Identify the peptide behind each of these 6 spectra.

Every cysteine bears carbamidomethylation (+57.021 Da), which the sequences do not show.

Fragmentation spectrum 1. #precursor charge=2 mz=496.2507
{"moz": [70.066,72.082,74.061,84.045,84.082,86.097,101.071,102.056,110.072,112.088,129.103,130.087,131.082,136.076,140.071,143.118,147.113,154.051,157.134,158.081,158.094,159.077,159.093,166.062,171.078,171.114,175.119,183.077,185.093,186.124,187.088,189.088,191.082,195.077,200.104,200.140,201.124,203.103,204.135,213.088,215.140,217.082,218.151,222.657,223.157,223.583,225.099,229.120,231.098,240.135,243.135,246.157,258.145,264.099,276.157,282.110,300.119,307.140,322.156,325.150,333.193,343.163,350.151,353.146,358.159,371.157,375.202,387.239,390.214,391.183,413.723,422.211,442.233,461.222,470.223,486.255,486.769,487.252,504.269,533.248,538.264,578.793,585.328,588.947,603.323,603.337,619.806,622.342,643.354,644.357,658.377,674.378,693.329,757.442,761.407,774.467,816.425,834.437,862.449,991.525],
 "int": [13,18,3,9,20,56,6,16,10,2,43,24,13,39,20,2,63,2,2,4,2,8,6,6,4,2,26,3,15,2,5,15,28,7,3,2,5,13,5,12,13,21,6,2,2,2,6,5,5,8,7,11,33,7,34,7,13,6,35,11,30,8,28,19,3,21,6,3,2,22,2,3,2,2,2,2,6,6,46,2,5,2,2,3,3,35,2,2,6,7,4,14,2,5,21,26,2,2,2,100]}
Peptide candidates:
1) ETSAVLDEK: 99%
Matched peaks:
imm V 72.08
imm T 74.06
imm E-H2O 84.05
imm K-NH3 84.08
imm L/I 86.10
a1+ 102.06
y1-H2O+ 129.10
y1-NH3+ 130.09
y1+ 147.11
a2+ 203.10
b2-H2O+ 213.09
b2+ 231.10
y2-H2O+ 258.15
y2+ 276.16
b3-H2O+ 300.12
internal-LDE 358.16
b4-H2O+ 371.16
y3+ 391.18
b5-H2O+ 470.22
y4-H2O+ 486.26
parent-H2O++ 487.25
y4+ 504.27
y5-H2O+ 585.33
y5+ 603.34
y6+ 674.38
y7+ 761.41
y8+ 862.45

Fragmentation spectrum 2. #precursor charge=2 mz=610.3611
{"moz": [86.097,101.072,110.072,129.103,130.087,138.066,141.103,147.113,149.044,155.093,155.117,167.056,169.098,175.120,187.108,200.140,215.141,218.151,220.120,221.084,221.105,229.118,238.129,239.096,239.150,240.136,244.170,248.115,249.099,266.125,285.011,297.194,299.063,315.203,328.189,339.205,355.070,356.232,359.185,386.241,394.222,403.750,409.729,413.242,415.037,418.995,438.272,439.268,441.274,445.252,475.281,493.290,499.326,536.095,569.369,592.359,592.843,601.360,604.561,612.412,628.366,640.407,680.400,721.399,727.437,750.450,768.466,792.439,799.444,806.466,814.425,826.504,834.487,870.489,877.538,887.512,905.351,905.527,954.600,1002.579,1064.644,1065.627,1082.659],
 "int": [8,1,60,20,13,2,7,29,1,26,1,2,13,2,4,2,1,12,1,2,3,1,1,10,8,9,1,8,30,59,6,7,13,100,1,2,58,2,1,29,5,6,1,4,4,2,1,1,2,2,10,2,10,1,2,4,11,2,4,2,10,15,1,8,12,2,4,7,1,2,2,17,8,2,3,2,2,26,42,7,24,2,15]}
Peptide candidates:
1) HQKVVEIAPAK: 99%
Matched peaks:
imm L/I 86.10
imm Q 101.07
imm H 110.07
y1-H2O+ 129.10
y1-NH3+ 130.09
internal-AP-CO 141.10
y1+ 147.11
internal-AP 169.10
y2-H2O+ 200.14
y2+ 218.15
internal-VE 229.12
a2+ 238.13
internal-APA 240.14
b2-H2O+ 248.12
b2-NH3+ 249.10
b2+ 266.13
y3-H2O+ 297.19
y3+ 315.20
internal-VVE 328.19
internal-QKV 356.23
y4+ 386.24
b3+ 394.22
internal-VEIA 413.24
internal-VVEI 441.27
b4-H2O+ 475.28
b4+ 493.29
y5+ 499.33
b5+ 592.36
parent-H2O++ 601.36
y6+ 628.37
b6+ 721.40
y7+ 727.44
y8+ 826.50
b7+ 834.49
b8-H2O+ 887.51
b8+ 905.53
y9+ 954.60
b9+ 1002.58
y10-H2O+ 1064.64
y10-NH3+ 1065.63
y10+ 1082.66

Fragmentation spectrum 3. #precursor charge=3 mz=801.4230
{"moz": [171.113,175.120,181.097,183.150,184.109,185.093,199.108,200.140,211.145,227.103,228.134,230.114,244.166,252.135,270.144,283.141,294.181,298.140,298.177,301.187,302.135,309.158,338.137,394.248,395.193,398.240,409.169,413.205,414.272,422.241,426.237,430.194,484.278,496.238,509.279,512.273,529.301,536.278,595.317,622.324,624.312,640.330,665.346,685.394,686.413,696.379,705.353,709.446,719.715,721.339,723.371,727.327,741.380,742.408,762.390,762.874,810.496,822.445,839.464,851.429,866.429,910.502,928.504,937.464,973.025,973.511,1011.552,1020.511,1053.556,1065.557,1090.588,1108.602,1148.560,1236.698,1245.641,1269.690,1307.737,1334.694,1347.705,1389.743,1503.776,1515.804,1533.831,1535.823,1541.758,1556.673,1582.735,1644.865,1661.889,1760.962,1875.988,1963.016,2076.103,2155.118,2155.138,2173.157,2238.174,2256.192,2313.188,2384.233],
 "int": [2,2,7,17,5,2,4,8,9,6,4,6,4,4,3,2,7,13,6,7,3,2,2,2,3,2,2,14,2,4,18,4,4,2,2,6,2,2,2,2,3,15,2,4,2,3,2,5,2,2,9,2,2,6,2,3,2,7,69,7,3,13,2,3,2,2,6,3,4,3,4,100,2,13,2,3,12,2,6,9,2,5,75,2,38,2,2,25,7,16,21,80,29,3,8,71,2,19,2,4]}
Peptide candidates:
1) AGTPLSDVQPEAKPTAPGPSSLGPK: 99%
Matched peaks:
internal-LG 171.11
internal-TP-H2O 181.10
internal-PL-CO 183.15
internal-PS 185.09
internal-TP 199.11
internal-AK 200.14
internal-PL 211.15
internal-PE 227.10
internal-VQ 228.13
b3+ 230.11
y2+ 244.17
internal-PGP 252.14
internal-PTA 270.14
internal-PEA 298.14
internal-PLS 298.18
y3+ 301.19
internal-SDV 302.14
b4-H2O+ 309.16
internal-AKPT 398.24
internal-PLSD 413.21
y4+ 414.27
b5-H2O+ 422.24
internal-PEAK 426.24
internal-SDVQ 430.19
y5-NH3+ 484.28
internal-PLSDV 512.27
internal-PLSDVQ 640.33
y7+ 685.39
b8-H2O+ 723.37
b8+ 741.38
y8+ 742.41
y9-NH3+ 822.45
y9+ 839.46
b9-H2O+ 851.43
y10+ 910.50
y11+ 1011.55
y12-H2O+ 1090.59
y12+ 1108.60
b12-H2O+ 1148.56
y13+ 1236.70
y14+ 1307.74
y16+ 1533.83
y17-NH3+ 1644.87
y17+ 1661.89
y18+ 1760.96
y19+ 1875.99
y20+ 1963.02
y21+ 2076.10
y22-H2O+ 2155.14
y22+ 2173.16

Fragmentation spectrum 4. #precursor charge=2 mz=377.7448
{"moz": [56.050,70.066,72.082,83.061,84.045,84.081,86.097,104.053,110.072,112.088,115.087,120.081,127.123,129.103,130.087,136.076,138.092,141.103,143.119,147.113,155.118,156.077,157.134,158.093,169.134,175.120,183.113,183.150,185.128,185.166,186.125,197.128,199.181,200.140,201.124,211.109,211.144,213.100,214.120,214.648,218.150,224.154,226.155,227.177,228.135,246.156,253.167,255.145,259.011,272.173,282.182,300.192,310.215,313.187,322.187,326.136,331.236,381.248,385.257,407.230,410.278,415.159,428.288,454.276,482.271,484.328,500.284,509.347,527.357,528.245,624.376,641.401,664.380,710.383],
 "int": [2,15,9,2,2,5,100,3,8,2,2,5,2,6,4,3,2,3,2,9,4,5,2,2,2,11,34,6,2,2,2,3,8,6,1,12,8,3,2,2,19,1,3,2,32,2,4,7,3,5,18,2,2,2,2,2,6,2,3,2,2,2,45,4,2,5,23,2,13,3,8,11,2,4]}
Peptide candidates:
1) LNVPLAK: 99%
Matched peaks:
imm P 70.07
imm V 72.08
imm K-NH3 84.08
imm L/I 86.10
y1-H2O+ 129.10
y1-NH3+ 130.09
y1+ 147.11
internal-LA-CO 157.13
internal-VP-CO 169.13
internal-PL-CO 183.15
internal-LA 185.13
internal-NV-CO 186.13
internal-VP 197.13
a2+ 200.14
y2-NH3+ 201.12
b2-NH3+ 211.11
internal-PL 211.14
internal-NV 214.12
y4++ 214.65
y2+ 218.15
b2+ 228.14
internal-PLA 282.18
internal-VPL 310.22
y3+ 331.24
internal-VPLA 381.25
b4-NH3+ 407.23
y4-H2O+ 410.28
y4+ 428.29
y5+ 527.36
y6-NH3+ 624.38
y6+ 641.40

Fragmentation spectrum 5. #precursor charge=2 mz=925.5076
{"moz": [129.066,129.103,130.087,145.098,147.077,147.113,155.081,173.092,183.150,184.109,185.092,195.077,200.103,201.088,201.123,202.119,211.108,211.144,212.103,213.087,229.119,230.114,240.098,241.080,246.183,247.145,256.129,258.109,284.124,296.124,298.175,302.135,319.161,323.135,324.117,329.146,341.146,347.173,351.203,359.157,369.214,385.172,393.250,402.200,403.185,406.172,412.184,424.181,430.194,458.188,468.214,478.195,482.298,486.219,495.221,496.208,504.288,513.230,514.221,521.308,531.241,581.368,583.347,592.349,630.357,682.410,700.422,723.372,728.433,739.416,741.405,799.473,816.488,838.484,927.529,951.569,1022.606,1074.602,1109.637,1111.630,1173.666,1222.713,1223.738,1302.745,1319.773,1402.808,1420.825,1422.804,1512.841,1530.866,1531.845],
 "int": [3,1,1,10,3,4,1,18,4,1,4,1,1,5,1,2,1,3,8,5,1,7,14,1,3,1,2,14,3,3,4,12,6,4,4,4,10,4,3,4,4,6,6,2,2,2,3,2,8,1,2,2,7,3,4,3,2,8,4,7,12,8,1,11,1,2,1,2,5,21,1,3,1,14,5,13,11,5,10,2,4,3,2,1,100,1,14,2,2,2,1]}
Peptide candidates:
1) TAEQTPLSALVFAQFVK: 99%
Matched peaks:
y1-H2O+ 129.10
y1-NH3+ 130.09
a2+ 145.10
y1+ 147.11
b2-H2O+ 155.08
b2+ 173.09
internal-PL-CO 183.15
internal-AQ 200.10
internal-AE 201.09
internal-LS 201.12
internal-QT-CO 202.12
internal-PL 211.14
internal-QT-H2O 212.10
internal-QT 230.11
internal-EQ-H2O 240.10
y2+ 246.18
internal-VF 247.15
internal-EQ 258.11
b3-H2O+ 284.12
internal-PLS 298.18
b3+ 302.14
internal-AEQ 329.15
internal-EQT-H2O 341.15
internal-FAQ 347.17
internal-EQT 359.16
internal-PLSA 369.21
y3+ 393.25
a4+ 402.20
b4-H2O+ 412.18
b4+ 430.19
internal-PLSAL 482.30
y4-NH3+ 504.29
b5-H2O+ 513.23
y4+ 521.31
b5+ 531.24
internal-PLSALV 581.37
y5+ 592.35
b7-H2O+ 723.37
y6+ 739.42
y7+ 838.48
y8+ 951.57
y9+ 1022.61
y10+ 1109.64
y11+ 1222.71
y12-NH3+ 1302.75
y12+ 1319.77
y13-H2O+ 1402.81
y13+ 1420.83
y14-H2O+ 1530.87
y14-NH3+ 1531.85

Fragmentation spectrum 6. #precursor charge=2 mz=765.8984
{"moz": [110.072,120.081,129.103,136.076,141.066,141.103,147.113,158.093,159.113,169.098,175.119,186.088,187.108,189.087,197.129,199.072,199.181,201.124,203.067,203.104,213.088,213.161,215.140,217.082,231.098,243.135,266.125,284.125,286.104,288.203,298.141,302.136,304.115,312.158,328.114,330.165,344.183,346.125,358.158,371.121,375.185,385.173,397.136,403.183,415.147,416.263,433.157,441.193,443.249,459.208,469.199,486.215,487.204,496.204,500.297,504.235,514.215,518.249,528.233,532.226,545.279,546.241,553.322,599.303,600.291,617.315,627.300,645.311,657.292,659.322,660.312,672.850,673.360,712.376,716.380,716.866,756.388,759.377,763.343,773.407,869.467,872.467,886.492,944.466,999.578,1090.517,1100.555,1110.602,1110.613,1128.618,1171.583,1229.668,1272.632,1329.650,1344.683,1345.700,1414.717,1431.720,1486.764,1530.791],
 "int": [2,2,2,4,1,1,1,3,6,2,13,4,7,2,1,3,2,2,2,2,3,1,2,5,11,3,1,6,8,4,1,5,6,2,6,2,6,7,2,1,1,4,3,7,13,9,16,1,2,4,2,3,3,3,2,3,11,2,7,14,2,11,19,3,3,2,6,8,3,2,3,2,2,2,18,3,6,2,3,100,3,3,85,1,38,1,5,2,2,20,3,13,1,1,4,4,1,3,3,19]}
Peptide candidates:
1) VSDTEIIGYHQLR: 99%
Matched peaks:
imm H 110.07
imm Y 136.08
y1-NH3+ 158.09
a2+ 159.11
b2-H2O+ 169.10
y1+ 175.12
b2+ 187.11
internal-DT-CO 189.09
internal-DT-H2O 199.07
internal-SD 203.07
internal-TE-CO 203.10
internal-TE-H2O 213.09
internal-EI-CO 215.14
internal-DT 217.08
internal-TE 231.10
internal-EI 243.14
internal-HQ 266.13
b3-H2O+ 284.13
internal-SDT-H2O 286.10
y2+ 288.20
b3+ 302.14
internal-SDT 304.12
internal-DTE-H2O 328.11
internal-TEI 344.18
internal-DTE 346.13
b4-H2O+ 385.17
b4+ 403.18
y3+ 416.26
internal-SDTE 433.16
internal-DTEI 459.21
y8++ 500.30
a5+ 504.24
b5-H2O+ 514.22
b5+ 532.23
y4+ 553.32
a6+ 617.32
b6-H2O+ 627.30
b6+ 645.31
y11++ 672.85
y5+ 716.38
y6-NH3+ 756.39
y6+ 773.41
y7-NH3+ 869.47
y7+ 886.49
y8+ 999.58
y9-H2O+ 1110.60
y9+ 1128.62
y10+ 1229.67
y11+ 1344.68
y12+ 1431.72
parent+ 1530.79

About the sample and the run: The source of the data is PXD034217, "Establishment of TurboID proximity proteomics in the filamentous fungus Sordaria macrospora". Biological source: Sordaria macrospora. The study establishes TurboID-based proximity labeling (BioID) in the filamentous fungus Sordaria macrospora, using the STRIPAK complex interactor SCI1 as bait. Four biological replicates of a deletion strain complemented with SCI1-TurboID and four of a control strain expressing free TurboID were biotin-boosted, and biotinylated proteins were affinity-enriched and quantified label-free. Recorded for this sample: material: mycelium; medium: Sordaria Westergaard's medium with 50 nM biotin and 40 mg/L arginine; time: 4 days growth; treatment: biotin boost 10 µM, 30 min; extract: biotin affinity purification (Strep-Tactin). Digest: trypsin. Recorded on Q Exactive HF. Fragment m/z values are singly charged equivalents where a charge could be assigned, and as recorded otherwise.